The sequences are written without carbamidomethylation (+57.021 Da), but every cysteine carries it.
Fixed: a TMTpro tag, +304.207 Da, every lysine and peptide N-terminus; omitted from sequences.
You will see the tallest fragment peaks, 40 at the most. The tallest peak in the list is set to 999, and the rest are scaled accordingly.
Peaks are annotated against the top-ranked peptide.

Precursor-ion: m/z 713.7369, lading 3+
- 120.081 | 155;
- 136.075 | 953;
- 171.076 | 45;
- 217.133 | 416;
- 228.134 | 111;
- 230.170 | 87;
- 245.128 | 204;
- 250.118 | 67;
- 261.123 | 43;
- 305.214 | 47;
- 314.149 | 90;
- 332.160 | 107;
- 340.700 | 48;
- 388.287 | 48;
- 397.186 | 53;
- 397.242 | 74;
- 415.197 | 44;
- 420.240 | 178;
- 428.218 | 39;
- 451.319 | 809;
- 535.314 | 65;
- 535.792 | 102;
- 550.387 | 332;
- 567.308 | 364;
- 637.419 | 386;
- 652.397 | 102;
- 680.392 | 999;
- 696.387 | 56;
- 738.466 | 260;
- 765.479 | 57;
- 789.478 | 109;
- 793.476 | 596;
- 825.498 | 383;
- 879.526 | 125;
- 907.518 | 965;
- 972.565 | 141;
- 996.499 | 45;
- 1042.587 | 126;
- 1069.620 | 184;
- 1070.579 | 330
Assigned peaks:
| m/z | ion |
|---|---|
| 451.32 | y1 +K |
| 550.39 | y2 +V |
| 637.42 | y3 +S |
| 738.47 | y4 +T |
| 825.50 | y5 +S |
| 972.57 | y6 +F |
| 1069.62 | y7 +P |
| 535.31 | y7 2+ |
| 420.24 | b1 +D |
| 567.31 | b2 +F |
| 680.39 | b3 +L |
| 793.48 | b4 +L |
| 907.52 | b5 +N |
| 1070.58 | b6 +Y |
| 652.40 | a3 |
| 765.48 | a4 |
| 879.53 | a5 |
| 1042.59 | a6 |
| 217.13 | int(PF-CO) |
| 228.13 | int(LN) |
| 245.13 | int(PF) |
| 261.12 | int(YP) |
| 314.15 | int(PFS-H2O) |
| 332.16 | int(PFS) |
| 120.08 | imm(F) |
| 136.08 | imm(Y) |
| 305.21 | intact tag |
Candidate peptides:
1. DFLLNYPFSTSVK: 0.99
Mods: only the fixed ones
Chemical formula: C89[13C]14H157N17[15N]4O27
Monoisotopic mass: 2138.1909 Da
Precursor error: -0.9 ppm
Matched intensity: 91%
Backbone bonds with an ion: 12 of 12
From protein: Serine protease 23 (PRSS23, O95084)
Position in protein: 143-155
Organism: Homo sapiens
Order taken from the database: none

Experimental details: The sample is from Homo sapiens. For digestion, trypsin was used. MS2 spectra: HCD, acquired on Orbitrap Exploris 480.